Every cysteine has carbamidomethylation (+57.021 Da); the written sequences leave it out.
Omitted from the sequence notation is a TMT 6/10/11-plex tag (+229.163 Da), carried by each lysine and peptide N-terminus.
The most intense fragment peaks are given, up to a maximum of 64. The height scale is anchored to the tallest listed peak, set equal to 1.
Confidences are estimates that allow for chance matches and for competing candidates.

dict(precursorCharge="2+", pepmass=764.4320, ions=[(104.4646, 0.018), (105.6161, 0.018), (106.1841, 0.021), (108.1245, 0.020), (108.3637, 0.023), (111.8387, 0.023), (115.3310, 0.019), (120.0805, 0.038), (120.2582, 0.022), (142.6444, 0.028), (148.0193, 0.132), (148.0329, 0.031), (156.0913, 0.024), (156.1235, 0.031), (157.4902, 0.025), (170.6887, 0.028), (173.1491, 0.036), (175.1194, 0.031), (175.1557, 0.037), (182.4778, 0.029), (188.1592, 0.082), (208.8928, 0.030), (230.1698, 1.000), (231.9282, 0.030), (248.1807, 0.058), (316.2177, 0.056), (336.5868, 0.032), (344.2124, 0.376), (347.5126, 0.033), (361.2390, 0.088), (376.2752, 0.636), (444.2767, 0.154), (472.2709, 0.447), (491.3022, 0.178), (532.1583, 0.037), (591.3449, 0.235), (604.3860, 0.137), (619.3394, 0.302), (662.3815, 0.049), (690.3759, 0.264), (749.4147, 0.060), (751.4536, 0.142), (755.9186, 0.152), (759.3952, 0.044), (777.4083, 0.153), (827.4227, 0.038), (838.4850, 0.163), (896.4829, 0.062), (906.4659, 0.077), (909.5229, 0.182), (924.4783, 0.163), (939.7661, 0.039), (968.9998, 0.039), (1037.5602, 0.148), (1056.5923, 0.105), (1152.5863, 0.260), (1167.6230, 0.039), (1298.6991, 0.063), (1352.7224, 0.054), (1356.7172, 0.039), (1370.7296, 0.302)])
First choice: NQFASFIDK
Confidence in the match: confident
Not ruled out: none
Modified residues: only the fixed ones
Elemental formula: C65[13C]8H112N14[15N]2O19
Share of listed intensity explained: 78%
Bond coverage: 8 of 8
Observed mass: 1526.849 Da
Stretches of unproven order: none
Annotated peaks: 376.2752 (y1), 491.3022 (y2), 604.3860 (y3), 751.4536 (y4), 838.4850 (y5), 909.5229 (y6), 1056.5923 (y7), 344.2124 (b1), 472.2709 (b2), 619.3394 (b3), 690.3759 (b4), 777.4083 (b5), 924.4783 (b6), 1037.5602 (b7), 1152.5863 (b8), 1167.6230 (y8-NH3), 759.3952 (b5-H2O), 906.4659 (b6-H2O), 316.2177 (a1), 444.2767 (a2), 591.3449 (a3), 662.3815 (a4), 749.4147 (a5), 896.4829 (a6), 755.9186 (parent-NH3++), 120.0805 (imm F), 230.1698 (tag ion)

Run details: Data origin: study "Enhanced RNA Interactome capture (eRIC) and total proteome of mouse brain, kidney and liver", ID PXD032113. This sample is of Mus musculus origin. Organ cryosections UV-crosslinked (254 nm) or not, lysed, poly(A) RNPs captured on LNA2.T beads and RNase-eluted; SP3 digestion, TMT10plex labelling, high-pH fractionation; nano-LC C18 on Orbitrap Fusion Lumos, positive DDA. Proteins were proteolysed with trypsin. Analysis was carried out on Orbitrap Fusion Lumos.